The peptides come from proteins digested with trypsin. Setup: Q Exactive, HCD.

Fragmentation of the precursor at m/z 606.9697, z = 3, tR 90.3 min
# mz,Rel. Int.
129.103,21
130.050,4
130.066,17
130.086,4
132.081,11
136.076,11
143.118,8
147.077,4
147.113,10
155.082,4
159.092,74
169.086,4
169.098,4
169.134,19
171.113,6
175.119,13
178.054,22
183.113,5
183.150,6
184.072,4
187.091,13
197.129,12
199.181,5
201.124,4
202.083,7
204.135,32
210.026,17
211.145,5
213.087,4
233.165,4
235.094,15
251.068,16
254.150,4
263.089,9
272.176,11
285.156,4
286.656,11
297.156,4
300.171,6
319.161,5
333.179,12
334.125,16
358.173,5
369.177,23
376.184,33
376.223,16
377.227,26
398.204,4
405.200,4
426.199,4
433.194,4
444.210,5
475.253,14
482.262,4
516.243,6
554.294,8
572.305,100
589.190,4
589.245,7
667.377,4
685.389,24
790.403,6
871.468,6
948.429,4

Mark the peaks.
147.113 [y1+], 204.135 [y2+], 319.161 [y3+], 376.184 [y4+], 475.253 [y5+], 572.305 [y6+], 286.656 [y6++], 685.389 [y7+], 871.468 [y8+], 263.089 [b2+], 334.125 [b3+], 433.194 [b4+], 948.429 [b9+], 129.103 [y1-H2O+], 130.086 [y1-NH3+], 358.173 [y4-H2O+], 554.294 [y6-H2O+], 667.377 [y7-H2O+], 235.094 [a2+], 405.200 [a4+], 143.118 [internal AV-CO], 169.134 [internal PV-CO], 171.113 [internal AV], 183.150 [internal LP-CO], 184.072 [internal NS-H2O], 197.129 [internal PV], 202.083 [internal NS], 211.145 [internal LP], 254.150 [internal PVG], 272.176 [internal LW-CO], 285.156 [internal AVN], 300.171 [internal LW], 369.177 [internal PVGD], 426.199 [internal PVGDG], 159.092 [immonium W]

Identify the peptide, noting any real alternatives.
1. MMAVNSSNLWLPVGDGK (0.99)

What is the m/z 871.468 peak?
The m/z 871.468 peak is y8+, meaning the last 8 residues (WLPVGDGK), charge 1+.